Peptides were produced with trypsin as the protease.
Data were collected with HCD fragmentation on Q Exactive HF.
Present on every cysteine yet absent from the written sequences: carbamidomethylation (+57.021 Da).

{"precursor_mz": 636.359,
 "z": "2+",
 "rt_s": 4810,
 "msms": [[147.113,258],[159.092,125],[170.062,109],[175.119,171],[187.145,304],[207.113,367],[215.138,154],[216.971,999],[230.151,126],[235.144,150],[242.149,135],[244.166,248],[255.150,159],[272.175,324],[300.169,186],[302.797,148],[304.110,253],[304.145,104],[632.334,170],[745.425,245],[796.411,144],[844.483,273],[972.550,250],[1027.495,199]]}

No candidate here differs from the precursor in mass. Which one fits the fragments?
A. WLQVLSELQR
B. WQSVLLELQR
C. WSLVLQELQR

A, sequence WLQVLSELQR.

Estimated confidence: 0.99
Fragment assignments: 175.119 = y(1), 632.334 = y(5), 745.425 = y(6), 844.483 = y(7), 972.550 = y(8), 300.169 = b(2), 272.175 = a(2), 159.092 = Imm-W